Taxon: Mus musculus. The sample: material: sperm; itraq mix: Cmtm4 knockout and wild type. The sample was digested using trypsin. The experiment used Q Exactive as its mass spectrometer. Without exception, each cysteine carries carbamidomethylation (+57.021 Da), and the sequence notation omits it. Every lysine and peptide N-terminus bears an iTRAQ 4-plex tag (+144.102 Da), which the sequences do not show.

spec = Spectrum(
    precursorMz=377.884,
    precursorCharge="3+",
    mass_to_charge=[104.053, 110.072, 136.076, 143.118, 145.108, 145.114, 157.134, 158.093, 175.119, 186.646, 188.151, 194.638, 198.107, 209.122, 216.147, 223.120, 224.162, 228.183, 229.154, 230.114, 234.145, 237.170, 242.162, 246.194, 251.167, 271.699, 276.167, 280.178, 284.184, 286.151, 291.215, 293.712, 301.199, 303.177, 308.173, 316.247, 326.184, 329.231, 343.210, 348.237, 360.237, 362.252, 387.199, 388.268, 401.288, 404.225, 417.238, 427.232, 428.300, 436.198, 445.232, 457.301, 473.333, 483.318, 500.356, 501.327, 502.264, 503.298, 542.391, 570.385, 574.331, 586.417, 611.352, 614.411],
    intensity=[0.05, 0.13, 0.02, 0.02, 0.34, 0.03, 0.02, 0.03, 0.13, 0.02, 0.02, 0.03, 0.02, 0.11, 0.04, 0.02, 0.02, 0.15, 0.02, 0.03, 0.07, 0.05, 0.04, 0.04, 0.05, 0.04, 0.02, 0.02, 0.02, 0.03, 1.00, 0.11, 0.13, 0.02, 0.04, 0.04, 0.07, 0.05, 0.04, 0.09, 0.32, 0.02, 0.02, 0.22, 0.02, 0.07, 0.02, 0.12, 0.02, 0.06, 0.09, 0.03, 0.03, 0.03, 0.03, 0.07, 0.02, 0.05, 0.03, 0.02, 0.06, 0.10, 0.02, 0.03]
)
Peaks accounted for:
y1 +R 175.12
y2 +Q 303.18
y3 +T 404.23
y4 +V 503.30
y5 +A 574.33
b1 +Y 308.17
b2 +H 445.23
b2 2+ 223.12
y1-NH3 158.09
y2-NH3 286.15
y3-NH3 387.20
a1 280.18
a2 417.24
imm. H 110.07
imm. Y 136.08
intact tag 145.11
Possible sequences:
#1 YHLAVTQR: secure
Modifications: only the fixed ones
Molecular formula: C48[13C]3H82N15[15N]O13
Calculated mass: 1130.6318 Da
Intensity explained: 24%
Cleavages seen: 7 of 7
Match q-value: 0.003
Protein match: Amine oxidase [copper-containing] 3 (Aoc3, O70423)
Location: 630-637
Observed mass: 1130.630 Da
Residues whose order the peaks leave open: none